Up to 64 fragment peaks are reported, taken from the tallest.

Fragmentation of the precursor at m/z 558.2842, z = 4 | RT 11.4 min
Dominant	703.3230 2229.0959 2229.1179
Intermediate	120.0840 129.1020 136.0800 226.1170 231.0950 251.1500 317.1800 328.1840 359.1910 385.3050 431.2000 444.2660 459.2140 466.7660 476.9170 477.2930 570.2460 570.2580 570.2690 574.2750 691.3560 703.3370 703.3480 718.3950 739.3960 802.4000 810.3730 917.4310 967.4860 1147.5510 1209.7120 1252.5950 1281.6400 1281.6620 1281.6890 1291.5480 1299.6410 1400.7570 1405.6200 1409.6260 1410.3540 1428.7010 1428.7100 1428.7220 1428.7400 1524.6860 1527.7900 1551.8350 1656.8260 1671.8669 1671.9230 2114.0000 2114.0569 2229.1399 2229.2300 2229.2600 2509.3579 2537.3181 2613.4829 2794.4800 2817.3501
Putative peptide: KGSGSKHLHYWFVESQKDP (prob. 90%)
Modifications: none
Chemical formula: C102H148N28O29
Precursor mass error: +4.9 ppm
Explained intensity: 19%
Bonds covered: 7 of 18
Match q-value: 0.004
Protein: Lysosomal protective protein (CTSA, P10619)
Protein positions: 55-73
Species: Homo sapiens
Measured neutral mass: 2229.108 Da
Order not fixed by the main ion series: K1-H9, Y10-W11, S15-Q16, D18-P19
Ion assignments: 231.0950 [y2] | 359.1910 [y3] | 466.7660 [b9^2] | 476.9170 [b12^3] | 574.2750 [y5] | 703.3230 [y6] | 802.4000 [y7] | 1281.6400 [b11] | 1428.7220 [b12] | 1527.7900 [b13] | 1656.8260 [b14]

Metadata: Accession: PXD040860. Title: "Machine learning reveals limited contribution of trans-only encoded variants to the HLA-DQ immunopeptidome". Material from Homo sapiens was analysed. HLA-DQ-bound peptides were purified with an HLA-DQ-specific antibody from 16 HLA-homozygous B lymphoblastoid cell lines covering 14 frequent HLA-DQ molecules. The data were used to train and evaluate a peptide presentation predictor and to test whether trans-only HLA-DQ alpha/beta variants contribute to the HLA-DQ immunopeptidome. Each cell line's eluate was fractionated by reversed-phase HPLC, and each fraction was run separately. Recorded for this sample: run type: fraction series; material: HLA-homozygous B lymphoblastoid cells; medium: RPMI with 15% fetal bovine serum and sodium pyruvate; extract: HLA-DQ-bound peptides (SPVL3 antibody affinity eluate); fraction: RP-HPLC fraction 20. Digestion enzyme: none used. The data come from TripleTOF 5600.